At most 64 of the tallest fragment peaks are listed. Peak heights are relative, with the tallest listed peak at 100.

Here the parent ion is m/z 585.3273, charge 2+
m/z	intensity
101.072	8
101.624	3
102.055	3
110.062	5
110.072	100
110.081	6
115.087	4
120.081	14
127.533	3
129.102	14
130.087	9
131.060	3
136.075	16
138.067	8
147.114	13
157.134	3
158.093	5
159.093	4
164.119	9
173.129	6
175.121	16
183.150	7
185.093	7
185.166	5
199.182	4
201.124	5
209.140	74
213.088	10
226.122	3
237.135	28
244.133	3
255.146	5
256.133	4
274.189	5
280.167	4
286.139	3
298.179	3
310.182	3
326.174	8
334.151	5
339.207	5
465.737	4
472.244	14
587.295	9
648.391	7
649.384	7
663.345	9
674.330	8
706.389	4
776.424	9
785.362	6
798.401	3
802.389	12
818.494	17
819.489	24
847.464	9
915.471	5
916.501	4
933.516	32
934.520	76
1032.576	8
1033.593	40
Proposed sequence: HVDGIFQVVR
Estimated confidence: 0.99
Runners-up: none
PTMs: none
Formula: C53H84N16O14
Calculated mass: 1168.6353 Da
Precursor mass error: +4.1 ppm
Matched intensity: 43%
Backbone bonds with an ion: 6 of 9
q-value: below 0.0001
Protein match: Obg-like ATPase homolog (YLF2, A6ZSN8)
Taxon: Saccharomyces cerevisiae
Observed mass: 1168.640 Da
Annotated peaks:
175.121,y1
274.189,y2
648.391,y5
818.494,y7
933.516,y8
1032.576,y9
237.135,b2
158.093,y1-NH3
916.501,y8-NH3
334.151,b3-H2O
209.140,a2
286.139,int. DGI
101.072,Imm-Q
110.072,Imm-H
120.081,Imm-F

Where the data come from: Sample source (organism): Saccharomyces cerevisiae. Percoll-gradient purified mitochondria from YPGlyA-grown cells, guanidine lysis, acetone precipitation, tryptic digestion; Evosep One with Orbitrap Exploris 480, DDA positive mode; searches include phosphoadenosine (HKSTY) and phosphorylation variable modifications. Sample details: material: mitochondria; genotype: wild type; method: Orbitrap Exploris 480, DDA positive mode. Proteins were subjected to digestion with trypsin. Dissociation method: HCD.